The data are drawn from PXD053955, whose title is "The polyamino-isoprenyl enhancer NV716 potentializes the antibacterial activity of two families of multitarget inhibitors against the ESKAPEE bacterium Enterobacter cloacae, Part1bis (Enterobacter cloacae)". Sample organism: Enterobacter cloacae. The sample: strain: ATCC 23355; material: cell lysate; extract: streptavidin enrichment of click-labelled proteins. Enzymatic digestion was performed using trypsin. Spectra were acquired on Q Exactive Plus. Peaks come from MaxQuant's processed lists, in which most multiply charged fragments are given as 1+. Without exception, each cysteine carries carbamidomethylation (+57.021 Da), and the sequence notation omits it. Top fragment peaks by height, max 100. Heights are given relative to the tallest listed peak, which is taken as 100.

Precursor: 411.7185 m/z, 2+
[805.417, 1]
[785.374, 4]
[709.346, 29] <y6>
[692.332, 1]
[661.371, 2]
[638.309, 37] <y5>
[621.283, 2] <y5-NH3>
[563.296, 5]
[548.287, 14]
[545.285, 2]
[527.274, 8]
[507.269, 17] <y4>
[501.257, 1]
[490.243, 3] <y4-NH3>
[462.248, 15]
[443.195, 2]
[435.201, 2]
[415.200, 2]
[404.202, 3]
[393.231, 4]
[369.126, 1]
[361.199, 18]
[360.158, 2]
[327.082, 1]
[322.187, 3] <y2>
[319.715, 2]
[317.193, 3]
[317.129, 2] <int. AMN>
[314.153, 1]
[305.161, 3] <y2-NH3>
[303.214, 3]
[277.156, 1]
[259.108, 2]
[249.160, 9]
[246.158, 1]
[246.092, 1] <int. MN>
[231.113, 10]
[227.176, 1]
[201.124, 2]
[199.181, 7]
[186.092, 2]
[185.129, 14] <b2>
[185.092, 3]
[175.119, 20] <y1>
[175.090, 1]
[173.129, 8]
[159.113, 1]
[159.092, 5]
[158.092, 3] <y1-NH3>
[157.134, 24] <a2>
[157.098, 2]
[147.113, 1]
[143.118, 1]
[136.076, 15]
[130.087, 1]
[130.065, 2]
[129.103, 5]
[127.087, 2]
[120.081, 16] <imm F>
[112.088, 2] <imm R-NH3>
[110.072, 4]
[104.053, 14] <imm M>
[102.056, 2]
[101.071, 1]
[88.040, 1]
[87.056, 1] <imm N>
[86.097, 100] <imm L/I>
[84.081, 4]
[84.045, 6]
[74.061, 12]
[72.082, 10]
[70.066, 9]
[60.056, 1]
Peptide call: LAMNAFR 0.99
Modified residues: none
Elemental formula: C36H59N11O9S
Theoretical neutral mass: 821.4218 Da
Explained intensity: 56%
Backbone bonds with an ion: 5 of 6
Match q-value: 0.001
Precursor neutral mass: 821.422 Da
Order taken from the database: N4-A5